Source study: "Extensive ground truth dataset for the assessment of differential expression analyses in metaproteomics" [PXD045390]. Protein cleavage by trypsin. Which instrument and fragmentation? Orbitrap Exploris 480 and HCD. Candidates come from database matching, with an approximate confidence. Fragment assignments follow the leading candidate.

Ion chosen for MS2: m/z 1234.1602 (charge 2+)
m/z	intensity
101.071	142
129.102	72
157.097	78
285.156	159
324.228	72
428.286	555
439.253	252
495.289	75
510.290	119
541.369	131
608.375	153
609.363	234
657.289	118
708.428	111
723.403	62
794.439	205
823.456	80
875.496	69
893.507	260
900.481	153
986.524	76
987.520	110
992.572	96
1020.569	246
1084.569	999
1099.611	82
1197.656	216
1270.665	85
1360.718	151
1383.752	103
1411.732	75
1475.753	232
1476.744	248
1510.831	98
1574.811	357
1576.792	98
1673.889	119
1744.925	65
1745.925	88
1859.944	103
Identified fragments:
ion	m/z
imm Q	101.071
a(2)	129.102
b(2)	157.097
b(3)	285.156
internal PLL	324.228
y(4)	428.286
internal PLLD	439.253
b(5)	495.289
internal PLLDA	510.290
y(5)	541.369
b(6)	608.375
internal PLLDAV	609.363
internal PSPM[+15.9949]DI	657.289
b(7)	723.403
b(8)	794.439
b(9)-H2O	875.496
b(9)	893.507
y(8)	900.481
y(9)	987.520
b(10)	992.572
y(10)-CH4SO	1020.569
y(10)	1084.569
y(11)	1197.656
b(12)	1270.665
y(12)	1360.718
b(13)	1383.752
y(13)	1475.753
y(13) 13C	1476.744
y(14)	1574.811
y(15)	1673.889
y(16)	1744.925
y(16) 13C	1745.925
y(17)	1859.944
Proposed sequence: GVQPLLDAVVDYLPSPM[+15.9949]DIPAIK 0.99
Modifications: oxidation on M17; Chemical formula: C113H183N25O34S; Calculated mass: 2466.3080 Da; Precursor mass error: -0.9 ppm; Cleavages seen: 15 of 22; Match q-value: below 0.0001; Stretches of unproven order: G1-V2, P4-L5, P16-D18, P20-K23